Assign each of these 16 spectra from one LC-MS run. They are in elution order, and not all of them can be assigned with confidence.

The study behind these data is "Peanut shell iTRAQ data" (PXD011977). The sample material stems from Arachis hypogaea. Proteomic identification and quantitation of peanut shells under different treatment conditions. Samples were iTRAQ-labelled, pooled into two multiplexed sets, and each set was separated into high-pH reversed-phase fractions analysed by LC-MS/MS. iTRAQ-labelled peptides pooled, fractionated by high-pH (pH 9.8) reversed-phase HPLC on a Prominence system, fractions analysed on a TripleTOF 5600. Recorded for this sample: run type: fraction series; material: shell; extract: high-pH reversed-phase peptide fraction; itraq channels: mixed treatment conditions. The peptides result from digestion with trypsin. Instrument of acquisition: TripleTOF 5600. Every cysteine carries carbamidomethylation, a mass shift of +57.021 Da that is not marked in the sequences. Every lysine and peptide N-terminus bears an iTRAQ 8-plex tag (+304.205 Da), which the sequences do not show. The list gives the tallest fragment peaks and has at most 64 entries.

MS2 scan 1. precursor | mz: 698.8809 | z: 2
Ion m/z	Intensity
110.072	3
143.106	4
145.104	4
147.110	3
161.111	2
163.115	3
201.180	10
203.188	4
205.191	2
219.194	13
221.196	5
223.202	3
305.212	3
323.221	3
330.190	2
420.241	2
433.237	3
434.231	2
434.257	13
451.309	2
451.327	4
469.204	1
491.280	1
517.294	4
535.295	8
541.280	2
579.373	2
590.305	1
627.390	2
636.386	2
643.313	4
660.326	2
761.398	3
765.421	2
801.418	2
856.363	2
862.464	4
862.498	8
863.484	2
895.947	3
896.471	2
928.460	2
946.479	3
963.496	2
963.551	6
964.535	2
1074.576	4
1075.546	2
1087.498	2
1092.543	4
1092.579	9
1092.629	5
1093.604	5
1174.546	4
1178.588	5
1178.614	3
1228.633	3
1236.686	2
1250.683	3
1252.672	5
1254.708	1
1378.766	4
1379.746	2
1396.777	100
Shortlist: {"ETPEGQK": "60%", "other": "40%"}
Fragment annotation: 451.309 [y1]; 579.373 [y2]; 636.386 [y3]; 862.498 [y5]; 963.551 [y6]; 434.257 [b1]; 535.295 [b2]; 761.398 [b4]; 946.479 [b6]; 517.294 [b2-H2O]; 928.460 [b6-H2O]; 305.212 [intact tag]

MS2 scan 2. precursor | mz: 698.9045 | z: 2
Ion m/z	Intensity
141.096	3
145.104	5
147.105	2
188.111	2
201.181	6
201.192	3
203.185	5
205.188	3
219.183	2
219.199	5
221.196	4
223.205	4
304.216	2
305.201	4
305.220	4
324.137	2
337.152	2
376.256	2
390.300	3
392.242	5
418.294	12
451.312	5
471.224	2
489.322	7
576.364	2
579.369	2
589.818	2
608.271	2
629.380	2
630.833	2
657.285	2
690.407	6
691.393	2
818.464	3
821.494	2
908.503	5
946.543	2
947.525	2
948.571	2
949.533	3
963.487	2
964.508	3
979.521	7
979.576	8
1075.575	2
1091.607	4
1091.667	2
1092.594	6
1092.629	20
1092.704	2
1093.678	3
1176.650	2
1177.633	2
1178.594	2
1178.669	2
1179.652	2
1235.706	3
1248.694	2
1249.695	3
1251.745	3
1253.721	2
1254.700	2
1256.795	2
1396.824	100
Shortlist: {"IASNQQK": "80%", "other": "20%"}
Fragment annotation: 451.312 [y1]; 579.369 [y2]; 821.494 [y4]; 908.503 [y5]; 418.294 [b1]; 576.364 [b3]; 690.407 [b4]; 818.464 [b5]; 946.543 [b6]; 390.300 [a1]; 1396.824 [precursor]

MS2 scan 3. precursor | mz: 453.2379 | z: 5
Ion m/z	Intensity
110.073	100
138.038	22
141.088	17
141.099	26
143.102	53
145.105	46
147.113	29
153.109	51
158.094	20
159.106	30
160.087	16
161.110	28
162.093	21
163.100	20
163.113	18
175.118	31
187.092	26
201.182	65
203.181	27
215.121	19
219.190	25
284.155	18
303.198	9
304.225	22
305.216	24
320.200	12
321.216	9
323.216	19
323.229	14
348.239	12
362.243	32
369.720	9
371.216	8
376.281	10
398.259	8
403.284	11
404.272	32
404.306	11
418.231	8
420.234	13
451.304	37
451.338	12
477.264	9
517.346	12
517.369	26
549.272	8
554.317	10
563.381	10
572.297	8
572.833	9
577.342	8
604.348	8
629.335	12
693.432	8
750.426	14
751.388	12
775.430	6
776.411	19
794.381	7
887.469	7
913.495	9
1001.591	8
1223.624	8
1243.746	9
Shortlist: unidentified

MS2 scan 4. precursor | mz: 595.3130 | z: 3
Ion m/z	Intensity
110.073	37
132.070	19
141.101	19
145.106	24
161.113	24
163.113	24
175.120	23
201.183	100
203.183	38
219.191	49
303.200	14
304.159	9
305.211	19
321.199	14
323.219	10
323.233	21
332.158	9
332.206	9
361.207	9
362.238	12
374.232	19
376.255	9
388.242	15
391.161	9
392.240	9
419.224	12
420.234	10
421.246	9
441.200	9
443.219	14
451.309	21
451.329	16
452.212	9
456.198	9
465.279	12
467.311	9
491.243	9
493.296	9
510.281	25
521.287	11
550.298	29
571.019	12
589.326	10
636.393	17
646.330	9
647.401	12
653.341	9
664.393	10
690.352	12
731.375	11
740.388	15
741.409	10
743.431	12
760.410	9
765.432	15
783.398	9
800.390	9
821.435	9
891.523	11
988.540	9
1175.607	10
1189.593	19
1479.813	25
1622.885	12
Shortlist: none found

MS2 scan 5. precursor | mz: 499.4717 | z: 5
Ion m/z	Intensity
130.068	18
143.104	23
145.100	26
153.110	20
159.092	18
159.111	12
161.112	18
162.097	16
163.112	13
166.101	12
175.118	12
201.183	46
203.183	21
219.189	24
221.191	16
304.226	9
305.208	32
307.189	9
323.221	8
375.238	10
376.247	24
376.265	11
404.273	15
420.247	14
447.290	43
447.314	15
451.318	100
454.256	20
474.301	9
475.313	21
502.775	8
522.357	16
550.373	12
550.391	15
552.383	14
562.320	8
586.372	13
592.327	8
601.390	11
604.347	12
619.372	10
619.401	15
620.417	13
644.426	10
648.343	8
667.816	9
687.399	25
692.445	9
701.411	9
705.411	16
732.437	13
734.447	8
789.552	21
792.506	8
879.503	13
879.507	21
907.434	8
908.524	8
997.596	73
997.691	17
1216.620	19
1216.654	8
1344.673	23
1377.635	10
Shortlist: unidentified

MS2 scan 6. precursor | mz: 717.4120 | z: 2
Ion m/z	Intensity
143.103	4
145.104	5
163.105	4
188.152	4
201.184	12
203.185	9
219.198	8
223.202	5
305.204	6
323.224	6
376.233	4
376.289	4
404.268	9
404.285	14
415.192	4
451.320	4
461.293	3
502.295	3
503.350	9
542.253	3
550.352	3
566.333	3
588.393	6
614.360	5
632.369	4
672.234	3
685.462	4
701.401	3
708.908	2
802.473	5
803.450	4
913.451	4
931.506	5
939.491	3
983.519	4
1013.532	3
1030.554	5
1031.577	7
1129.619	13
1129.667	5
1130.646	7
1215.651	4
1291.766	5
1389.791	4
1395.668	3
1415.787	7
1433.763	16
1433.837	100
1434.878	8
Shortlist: {"VVESTYK": "45%", "other": "55%"}
Fragment annotation: 451.320 [y1]; 802.473 [y4]; 931.506 [y5]; 1030.554 [y6]; 404.285 [b1]; 503.350 [b2]; 983.519 [b6]; 1013.532 [y6-NH3]; 701.401 [b4-H2O]; 376.289 [a1]; 708.908 [precursor-NH3(2+)]

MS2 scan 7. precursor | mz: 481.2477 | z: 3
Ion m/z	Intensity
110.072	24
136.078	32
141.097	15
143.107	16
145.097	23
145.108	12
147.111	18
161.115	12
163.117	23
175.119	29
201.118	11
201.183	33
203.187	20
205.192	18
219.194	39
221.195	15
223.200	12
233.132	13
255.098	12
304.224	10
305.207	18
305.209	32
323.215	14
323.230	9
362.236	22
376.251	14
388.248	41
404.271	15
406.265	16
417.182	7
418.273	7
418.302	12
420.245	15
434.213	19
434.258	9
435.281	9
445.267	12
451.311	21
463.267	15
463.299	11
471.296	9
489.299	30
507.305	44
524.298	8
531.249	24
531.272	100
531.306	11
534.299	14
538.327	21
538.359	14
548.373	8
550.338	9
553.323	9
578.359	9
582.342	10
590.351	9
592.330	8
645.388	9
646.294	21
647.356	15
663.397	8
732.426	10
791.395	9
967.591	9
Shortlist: {"TTASMDPMQR": "80%", "other": "20%"}
Fragment annotation: 175.119 [y1]; 434.213 [y3]; 531.272 [y4]; 646.294 [y5]; 406.265 [b1]; 507.305 [b2]; 489.299 [b2-H2O]; 647.356 [b4-H2O]; 305.209 [intact tag]

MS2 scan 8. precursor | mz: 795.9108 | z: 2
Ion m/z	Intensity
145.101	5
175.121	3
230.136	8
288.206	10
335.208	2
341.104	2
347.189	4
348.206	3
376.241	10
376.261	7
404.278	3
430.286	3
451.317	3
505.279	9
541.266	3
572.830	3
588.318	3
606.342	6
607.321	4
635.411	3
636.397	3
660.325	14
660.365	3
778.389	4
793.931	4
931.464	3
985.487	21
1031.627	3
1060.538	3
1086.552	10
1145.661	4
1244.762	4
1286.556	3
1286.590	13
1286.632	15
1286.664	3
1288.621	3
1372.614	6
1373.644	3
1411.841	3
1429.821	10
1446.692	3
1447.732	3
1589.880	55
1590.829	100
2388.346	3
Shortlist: {"AETPIDENEIR": "75%", "other": "25%"}
Fragment annotation: 175.121 [y1]; 288.206 [y2]; 660.325 [y5]; 985.487 [y8]; 1086.552 [y9]; 606.342 [b3]; 1060.538 [b7]; 588.318 [b3-H2O]; 1286.590 [b9-NH3]; 1590.829 [precursor]

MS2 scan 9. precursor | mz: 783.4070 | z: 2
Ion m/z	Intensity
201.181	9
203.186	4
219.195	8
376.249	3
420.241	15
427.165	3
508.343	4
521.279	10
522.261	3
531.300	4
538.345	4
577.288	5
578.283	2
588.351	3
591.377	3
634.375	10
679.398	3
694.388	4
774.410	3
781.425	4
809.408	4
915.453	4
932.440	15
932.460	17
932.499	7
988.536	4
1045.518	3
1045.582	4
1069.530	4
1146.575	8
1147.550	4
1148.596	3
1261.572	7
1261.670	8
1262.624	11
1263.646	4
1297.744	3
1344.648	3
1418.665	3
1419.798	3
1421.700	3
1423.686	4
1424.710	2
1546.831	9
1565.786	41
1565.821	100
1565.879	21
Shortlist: {"DTIPQEFQQR": "55%", "other": "45%"}
Fragment annotation: 932.460 [y7]; 1146.575 [y9]; 420.241 [b1]; 521.279 [b2]; 634.375 [b3]; 988.536 [b6]; 1263.646 [b8]; 774.410 [precursor-H2O(2+)]; 1565.821 [precursor]

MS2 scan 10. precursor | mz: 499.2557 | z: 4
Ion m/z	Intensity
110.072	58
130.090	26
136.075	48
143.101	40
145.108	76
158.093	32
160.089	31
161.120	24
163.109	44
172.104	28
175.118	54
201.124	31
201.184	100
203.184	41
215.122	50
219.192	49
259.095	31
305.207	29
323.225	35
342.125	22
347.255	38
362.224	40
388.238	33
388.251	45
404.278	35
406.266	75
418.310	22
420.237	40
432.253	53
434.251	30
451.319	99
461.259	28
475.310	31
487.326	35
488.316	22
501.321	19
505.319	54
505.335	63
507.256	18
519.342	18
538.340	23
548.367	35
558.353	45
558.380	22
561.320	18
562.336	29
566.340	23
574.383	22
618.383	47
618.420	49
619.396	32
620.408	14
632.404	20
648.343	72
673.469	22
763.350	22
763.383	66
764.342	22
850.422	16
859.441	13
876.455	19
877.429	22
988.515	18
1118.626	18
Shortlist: unknown

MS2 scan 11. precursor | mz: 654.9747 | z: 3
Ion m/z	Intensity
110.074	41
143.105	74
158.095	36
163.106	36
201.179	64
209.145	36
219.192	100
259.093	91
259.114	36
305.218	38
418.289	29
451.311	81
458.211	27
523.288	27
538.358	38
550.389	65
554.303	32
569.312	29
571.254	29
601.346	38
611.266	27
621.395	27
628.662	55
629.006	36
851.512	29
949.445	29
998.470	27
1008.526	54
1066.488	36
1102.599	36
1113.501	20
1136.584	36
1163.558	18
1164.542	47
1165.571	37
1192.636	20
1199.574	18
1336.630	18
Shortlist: unidentified

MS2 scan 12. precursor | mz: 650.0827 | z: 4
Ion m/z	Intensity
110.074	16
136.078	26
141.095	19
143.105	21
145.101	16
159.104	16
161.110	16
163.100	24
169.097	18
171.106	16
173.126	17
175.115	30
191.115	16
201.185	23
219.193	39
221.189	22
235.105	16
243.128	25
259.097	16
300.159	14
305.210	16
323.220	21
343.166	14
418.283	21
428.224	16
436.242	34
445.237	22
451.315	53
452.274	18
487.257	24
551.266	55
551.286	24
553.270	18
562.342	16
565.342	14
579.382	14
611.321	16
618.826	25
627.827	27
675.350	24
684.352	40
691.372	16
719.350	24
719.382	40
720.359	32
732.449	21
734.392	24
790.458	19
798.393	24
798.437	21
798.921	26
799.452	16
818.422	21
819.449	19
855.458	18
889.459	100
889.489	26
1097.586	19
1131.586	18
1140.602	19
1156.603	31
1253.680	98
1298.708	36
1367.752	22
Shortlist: {"MDPAVAIEVNPPAMTIRPGASR": "90%"}
Fragment annotation: 175.115 [y1]; 487.257 [y5]; 1156.603 [y11]; 1253.680 [y12]; 684.352 [y13(2+)]; 436.242 [b1]; 551.286 [b2]; 719.382 [b4]; 818.422 [b5]; 889.489 [b6]; 1131.586 [b8]; 618.826 [y12-NH3(2+)]; 675.350 [y13-H2O(2+)]; 691.372 [a4]; 305.210 [intact tag]

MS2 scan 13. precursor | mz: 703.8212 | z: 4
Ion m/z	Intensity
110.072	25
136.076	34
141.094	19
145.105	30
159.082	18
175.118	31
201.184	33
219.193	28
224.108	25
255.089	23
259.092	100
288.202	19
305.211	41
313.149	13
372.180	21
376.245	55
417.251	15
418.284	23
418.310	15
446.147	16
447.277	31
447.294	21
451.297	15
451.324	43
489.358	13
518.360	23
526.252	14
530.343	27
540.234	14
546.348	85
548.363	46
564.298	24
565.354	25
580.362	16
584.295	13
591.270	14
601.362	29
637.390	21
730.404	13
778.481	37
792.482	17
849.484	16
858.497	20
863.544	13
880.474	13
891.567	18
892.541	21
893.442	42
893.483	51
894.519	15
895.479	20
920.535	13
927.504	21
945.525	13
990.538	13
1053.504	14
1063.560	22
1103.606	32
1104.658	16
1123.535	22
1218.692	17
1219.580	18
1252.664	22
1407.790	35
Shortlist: no reliable match

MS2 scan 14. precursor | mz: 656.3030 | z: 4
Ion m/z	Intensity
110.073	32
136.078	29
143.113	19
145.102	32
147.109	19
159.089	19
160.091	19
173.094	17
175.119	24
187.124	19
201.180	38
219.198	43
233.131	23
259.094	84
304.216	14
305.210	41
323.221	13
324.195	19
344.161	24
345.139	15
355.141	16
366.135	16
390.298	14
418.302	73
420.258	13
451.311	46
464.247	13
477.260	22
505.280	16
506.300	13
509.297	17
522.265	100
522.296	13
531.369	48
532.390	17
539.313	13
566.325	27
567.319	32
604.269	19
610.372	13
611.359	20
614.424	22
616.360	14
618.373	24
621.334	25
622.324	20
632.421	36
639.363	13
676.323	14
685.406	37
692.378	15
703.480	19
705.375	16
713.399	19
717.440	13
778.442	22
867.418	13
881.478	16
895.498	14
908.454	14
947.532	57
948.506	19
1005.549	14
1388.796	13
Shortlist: no peptide assigned

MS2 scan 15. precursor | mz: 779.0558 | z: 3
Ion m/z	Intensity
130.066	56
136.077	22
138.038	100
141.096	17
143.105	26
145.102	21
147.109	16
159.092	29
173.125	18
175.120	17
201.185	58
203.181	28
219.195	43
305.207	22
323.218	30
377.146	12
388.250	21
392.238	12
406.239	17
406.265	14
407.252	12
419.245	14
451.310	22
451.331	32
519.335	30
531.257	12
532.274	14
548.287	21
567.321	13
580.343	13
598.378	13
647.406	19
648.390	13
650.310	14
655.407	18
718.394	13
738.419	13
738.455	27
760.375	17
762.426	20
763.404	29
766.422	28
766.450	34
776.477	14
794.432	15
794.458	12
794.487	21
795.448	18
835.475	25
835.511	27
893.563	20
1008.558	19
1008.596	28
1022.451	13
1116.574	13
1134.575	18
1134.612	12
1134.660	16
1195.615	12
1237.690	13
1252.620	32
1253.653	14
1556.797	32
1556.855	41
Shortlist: no peptide assigned

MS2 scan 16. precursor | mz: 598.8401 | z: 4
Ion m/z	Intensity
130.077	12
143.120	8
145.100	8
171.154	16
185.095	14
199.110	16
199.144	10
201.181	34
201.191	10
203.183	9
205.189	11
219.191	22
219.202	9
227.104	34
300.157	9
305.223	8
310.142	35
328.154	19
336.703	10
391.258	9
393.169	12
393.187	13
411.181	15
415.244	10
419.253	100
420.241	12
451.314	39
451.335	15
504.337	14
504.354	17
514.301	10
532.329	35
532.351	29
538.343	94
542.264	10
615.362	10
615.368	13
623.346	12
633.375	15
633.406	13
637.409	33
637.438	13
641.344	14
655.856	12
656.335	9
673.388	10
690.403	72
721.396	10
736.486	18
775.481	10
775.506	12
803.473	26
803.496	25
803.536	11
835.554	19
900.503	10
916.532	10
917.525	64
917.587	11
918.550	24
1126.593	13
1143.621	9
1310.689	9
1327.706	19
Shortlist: unassigned